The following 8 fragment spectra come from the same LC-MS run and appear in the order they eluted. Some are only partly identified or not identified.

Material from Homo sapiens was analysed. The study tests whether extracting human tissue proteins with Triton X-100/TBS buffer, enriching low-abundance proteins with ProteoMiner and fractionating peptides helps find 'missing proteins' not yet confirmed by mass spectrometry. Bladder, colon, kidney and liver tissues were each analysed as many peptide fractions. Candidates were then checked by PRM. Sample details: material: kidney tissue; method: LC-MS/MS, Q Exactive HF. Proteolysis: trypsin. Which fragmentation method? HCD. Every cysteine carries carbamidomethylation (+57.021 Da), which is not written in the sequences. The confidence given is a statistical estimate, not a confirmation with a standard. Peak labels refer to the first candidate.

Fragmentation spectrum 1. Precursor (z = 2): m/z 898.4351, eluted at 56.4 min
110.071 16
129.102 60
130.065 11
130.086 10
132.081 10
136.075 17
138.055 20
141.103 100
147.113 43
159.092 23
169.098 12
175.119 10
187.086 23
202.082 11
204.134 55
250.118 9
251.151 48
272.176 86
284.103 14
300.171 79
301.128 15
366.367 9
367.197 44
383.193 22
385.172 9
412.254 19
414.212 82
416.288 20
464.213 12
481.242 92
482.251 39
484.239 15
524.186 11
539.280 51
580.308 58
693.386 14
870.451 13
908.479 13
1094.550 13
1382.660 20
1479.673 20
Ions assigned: 129.102 y1-H2O, 130.086 y1-NH3, 136.075 imm(Y), 147.113 y1, 159.092 imm(W), 202.082 int NS, 204.134 y2, 272.176 a2, 300.171 b2, 301.128 int WN, 367.197 y3, 414.212 b3, 464.213 y4-NH3, 481.242 y4, 580.308 y5, 693.386 y6, 908.479 y8, 1094.550 y10, 1382.660 y13, 1479.673 y14-NH3
ID: LWNSSNGENTLVNYGK
Chance of being right: 0.99
Share of listed intensity explained: 61%
Cleavages seen: 10 of 15
From protein: DNA excision repair protein ERCC-8 (ERCC8, Q13216)

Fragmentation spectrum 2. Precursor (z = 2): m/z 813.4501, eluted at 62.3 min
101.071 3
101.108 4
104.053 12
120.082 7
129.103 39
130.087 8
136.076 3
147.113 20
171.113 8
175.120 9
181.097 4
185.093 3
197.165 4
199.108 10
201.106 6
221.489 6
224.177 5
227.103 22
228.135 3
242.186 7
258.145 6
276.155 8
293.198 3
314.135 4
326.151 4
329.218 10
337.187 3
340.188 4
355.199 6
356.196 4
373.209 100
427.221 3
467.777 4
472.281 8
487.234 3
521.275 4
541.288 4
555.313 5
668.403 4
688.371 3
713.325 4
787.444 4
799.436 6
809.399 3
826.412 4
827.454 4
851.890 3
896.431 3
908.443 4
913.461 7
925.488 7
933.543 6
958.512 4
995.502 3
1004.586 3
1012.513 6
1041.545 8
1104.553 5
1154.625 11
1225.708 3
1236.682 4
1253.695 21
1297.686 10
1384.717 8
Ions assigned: 101.071 imm(Q), 101.108 a1, 104.053 imm(M), 129.103 y1-H2O, 130.087 y1-NH3, 147.113 y1, 185.093 int SP, 199.108 int PE-CO, 224.177 b2-H2O, 227.103 int PE, 242.186 b2, 258.145 y2-H2O, 276.155 y2, 314.135 int SPE, 329.218 b3, 340.188 int PEL, 355.199 y3-H2O, 356.196 int NQL, 373.209 y3, 427.221 int LSPE, 472.281 y4, 487.234 int LMNQ, 521.275 b9(2+), 555.313 b5, 668.403 b6, 713.325 int PELMNQ, 799.436 b7, 827.454 y7, 958.512 y8, 1041.545 b9, 1154.625 b10, 1236.682 b11-NH3, 1253.695 b11, 1297.686 y11, 1384.717 y12
ID: KLSPELMNQLVPEK
Chance of being right: 0.99
Share of listed intensity explained: 74%
Cleavages seen: 10 of 13
From protein: Solute carrier family 22 member 13 (SLC22A13, Q9Y226)

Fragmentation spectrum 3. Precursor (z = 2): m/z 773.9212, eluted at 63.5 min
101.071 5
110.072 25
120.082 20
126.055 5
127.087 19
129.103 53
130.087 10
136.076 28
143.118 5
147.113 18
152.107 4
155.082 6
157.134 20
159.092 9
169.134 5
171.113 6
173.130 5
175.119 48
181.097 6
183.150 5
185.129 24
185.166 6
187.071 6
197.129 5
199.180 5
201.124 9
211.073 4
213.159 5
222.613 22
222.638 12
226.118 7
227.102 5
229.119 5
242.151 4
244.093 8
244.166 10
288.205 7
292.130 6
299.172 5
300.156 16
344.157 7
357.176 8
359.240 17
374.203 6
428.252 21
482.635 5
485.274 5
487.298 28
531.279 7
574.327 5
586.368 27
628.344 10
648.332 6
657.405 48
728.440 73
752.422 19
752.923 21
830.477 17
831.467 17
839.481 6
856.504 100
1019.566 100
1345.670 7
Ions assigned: 101.071 imm(Q), 129.103 a1, 136.076 imm(Y), 143.118 int AV-CO, 157.134 int AL-CO, 171.113 int AV, 175.119 y1, 185.129 int AL, 242.151 int AAV, 244.093 int AGD, 288.205 y2, 292.130 int YQ, 299.172 int AVQ, 359.240 y3, 487.298 y4, 574.327 y10(2+), 586.368 y5, 657.405 y6, 728.440 y7, 839.481 y8-NH3, 856.504 y8, 1019.566 y9
ID: [Carbamyl]-LAGDKYQAAVQALR
Chance of being right: 0.60
Not ruled out: LAGDK[Carbamyl]YQAAVQALR - 0.35
From protein: Serine hydroxymethyltransferase, cytosolic (SHMT1, P34896)

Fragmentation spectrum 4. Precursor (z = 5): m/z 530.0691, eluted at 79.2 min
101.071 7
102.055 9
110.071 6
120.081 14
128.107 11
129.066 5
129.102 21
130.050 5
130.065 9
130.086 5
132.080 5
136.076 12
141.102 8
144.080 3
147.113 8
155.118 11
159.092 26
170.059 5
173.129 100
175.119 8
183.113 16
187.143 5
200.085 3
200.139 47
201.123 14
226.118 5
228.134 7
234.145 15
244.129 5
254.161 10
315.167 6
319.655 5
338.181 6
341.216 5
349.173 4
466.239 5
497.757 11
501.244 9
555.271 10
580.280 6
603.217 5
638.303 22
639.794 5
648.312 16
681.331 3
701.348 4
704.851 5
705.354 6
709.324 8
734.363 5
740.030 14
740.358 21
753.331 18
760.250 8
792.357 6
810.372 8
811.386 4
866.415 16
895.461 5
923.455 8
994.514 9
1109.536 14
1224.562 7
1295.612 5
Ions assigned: 102.055 imm(E), 110.071 imm(H), 136.076 imm(Y), 159.092 imm(W), 173.129 a2, 175.119 y1, 183.113 b2-H2O, 200.139 int IN-CO, 201.123 b2, 228.134 int IN, 244.129 int DK, 254.161 int PR, 315.167 b3, 319.655 y4(2+), 338.181 y2, 341.216 int INL, 466.239 int PRPD, 497.757 y7(2+), 501.244 y3, 555.271 y8(2+), 580.280 int PRPDN, 638.303 y4, 639.794 y9-NH3(2+), 648.312 y9(2+), 704.851 y10(2+), 705.354 y10(2+) iso1, 709.324 int PRPDNE, 740.030 y17(3+), 740.358 y17(3+) iso1, 753.331 y5, 811.386 y12-NH3(2+), 866.415 y6, 994.514 y7, 1109.536 y8, 1295.612 y9
ID: SINLPRPDNETLWDKLDHYYR isolated at M+1
Chance of being right: 0.90
Share of listed intensity explained: 70%
Cleavages seen: 13 of 20
From protein: Phosphorylase b kinase regulatory subunit beta (PHKB, Q93100)

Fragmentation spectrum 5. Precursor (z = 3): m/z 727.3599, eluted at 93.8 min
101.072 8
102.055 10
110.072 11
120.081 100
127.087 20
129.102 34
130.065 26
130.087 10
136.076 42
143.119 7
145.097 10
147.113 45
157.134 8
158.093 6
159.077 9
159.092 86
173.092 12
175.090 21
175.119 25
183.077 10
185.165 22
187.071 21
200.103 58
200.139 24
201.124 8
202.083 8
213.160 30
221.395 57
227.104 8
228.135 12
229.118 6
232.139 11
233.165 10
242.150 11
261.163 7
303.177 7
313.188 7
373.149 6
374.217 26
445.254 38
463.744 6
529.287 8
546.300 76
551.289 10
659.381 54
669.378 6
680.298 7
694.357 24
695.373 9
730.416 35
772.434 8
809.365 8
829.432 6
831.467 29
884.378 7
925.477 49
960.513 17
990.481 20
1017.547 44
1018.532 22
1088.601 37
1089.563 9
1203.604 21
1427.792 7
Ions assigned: 101.072 imm(Q), 102.055 imm(E), 120.081 imm(F), 145.097 int TA-CO, 158.093 y1-NH3, 159.077 int GE-CO, 159.092 imm(W), 173.092 int TA, 175.119 y1, 183.077 b2-NH3, 187.071 int GE, 200.103 b2, 201.124 int SL, 229.118 int IN[Deamidated], 232.139 y2, 242.150 int QI, 303.177 y3, 313.188 b3, 373.149 int WGE, 374.217 y4, 445.254 y5, 546.300 y6, 659.381 y7, 730.416 y8, 831.467 y9, 960.513 y10, 1017.547 y11, 1203.604 y12
ID: AQIN[Deamidated]SFDSLWGETALTAAAGR
Chance of being right: 0.98
Share of listed intensity explained: 54%
Cleavages seen: 14 of 20
From protein: Protein TANC2 (TANC2, Q9HCD6)

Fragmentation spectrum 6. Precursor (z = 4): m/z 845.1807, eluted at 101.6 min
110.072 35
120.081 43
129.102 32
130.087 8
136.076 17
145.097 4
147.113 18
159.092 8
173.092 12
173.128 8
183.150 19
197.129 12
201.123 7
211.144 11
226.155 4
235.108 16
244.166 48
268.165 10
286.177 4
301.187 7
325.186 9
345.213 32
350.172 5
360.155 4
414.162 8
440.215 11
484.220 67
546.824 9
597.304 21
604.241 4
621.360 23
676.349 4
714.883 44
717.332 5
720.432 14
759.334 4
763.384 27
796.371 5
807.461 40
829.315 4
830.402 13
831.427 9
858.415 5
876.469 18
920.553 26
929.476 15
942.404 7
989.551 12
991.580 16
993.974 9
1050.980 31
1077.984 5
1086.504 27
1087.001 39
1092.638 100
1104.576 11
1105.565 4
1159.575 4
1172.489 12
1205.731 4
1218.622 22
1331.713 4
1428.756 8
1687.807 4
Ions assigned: 110.072 imm(H), 129.102 y1-H2O, 130.087 y1-NH3, 136.076 imm(Y), 145.097 int TA-CO, 147.113 y1, 173.092 int TA, 173.128 int VT-CO, 201.123 int VT, 226.155 y2-H2O, 244.166 y2, 268.165 int AIT-H2O, 286.177 int AIT, 345.213 y3, 350.172 int SVY, 414.162 int DPSN, 546.824 y10(2+), 604.241 b5, 621.360 y5, 717.332 b6, 720.432 y6, 807.461 y7, 830.402 b7, 920.553 y8, 929.476 b8, 991.580 y9, 1050.980 b18(2+), 1077.984 b19-NH3(2+), 1086.504 b19(2+), 1087.001 b19(2+) iso1, 1092.638 y10, 1159.575 b10, 1205.731 y11, 1687.807 b14
ID: MKDNDLLVTELYHDPSNDAITALSVYLTPK isolated at M+1
Chance of being right: 0.90
Share of listed intensity explained: 59%
Cleavages seen: 17 of 29
From protein: BTB/POZ domain-containing protein KCTD3 (KCTD3, Q9Y597)

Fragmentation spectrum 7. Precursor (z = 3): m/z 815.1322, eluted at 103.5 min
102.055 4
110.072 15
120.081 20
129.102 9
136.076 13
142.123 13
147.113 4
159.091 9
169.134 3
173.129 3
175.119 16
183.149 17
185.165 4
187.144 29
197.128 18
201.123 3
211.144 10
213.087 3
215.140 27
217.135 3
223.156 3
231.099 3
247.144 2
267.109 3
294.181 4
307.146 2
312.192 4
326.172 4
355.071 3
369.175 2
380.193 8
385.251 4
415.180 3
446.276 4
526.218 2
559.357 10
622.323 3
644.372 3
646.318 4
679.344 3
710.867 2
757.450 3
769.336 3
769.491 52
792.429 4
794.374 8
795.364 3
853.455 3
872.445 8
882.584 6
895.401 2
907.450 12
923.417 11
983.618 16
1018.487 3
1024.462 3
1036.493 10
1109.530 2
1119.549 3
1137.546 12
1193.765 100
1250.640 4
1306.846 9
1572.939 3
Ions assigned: 102.055 imm(E), 110.072 imm(H), 173.129 int SL-CO, 175.119 y1, 183.149 int IP-CO, 187.144 a2, 197.128 b2-H2O, 201.123 int SL, 211.144 int IP, 213.087 int TE-H2O, 215.140 b2, 231.099 int TE, 267.109 int EH, 294.181 int PIT-H2O, 312.192 int PIT, 326.172 b3-H2O, 380.193 int IEH, 385.251 y7(2+), 415.180 int EN[Deamidated]GL, 446.276 y4, 559.357 y5, 769.491 y7, 882.584 y8, 983.618 y9, 1119.549 b10-H2O, 1137.546 b10, 1193.765 y11, 1250.640 b11, 1306.846 y12, 1572.939 y14
ID: ITEN[Deamidated]GLEIEHIPITLPIIASLR
Chance of being right: 0.90
Share of listed intensity explained: 68%
Cleavages seen: 10 of 21
From protein: Protein C3orf33 (C3orf33, Q6P1S2)

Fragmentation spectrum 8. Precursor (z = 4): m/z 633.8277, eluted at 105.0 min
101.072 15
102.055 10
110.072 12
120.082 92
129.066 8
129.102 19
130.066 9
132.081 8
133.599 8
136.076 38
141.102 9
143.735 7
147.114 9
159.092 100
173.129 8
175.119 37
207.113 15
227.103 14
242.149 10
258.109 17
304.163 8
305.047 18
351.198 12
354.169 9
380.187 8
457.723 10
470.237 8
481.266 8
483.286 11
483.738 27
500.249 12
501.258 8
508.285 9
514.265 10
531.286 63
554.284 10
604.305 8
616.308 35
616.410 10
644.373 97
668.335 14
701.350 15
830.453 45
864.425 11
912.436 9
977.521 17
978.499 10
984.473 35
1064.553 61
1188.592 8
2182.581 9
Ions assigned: 101.072 imm(Q), 102.055 imm(E), 120.082 imm(F), 159.092 imm(W), 175.119 y1, 242.149 int LQ, 258.109 int QE, 304.163 y2, 483.738 b10-H2O(2+), 500.249 b4, 514.265 y4-NH3, 531.286 y4, 604.305 b12-H2O(2+), 644.373 y5, 668.335 b6, 830.453 y6, 977.521 y7, 984.473 b10, 1064.553 y8
ID: LDRDPASGTALQEISFWLNLER isolated at M+1
Chance of being right: 0.90
Share of listed intensity explained: 64%
Cleavages seen: 10 of 21
From protein: Cytoplasmic dynein 1 heavy chain 1 (DYNC1H1, Q14204)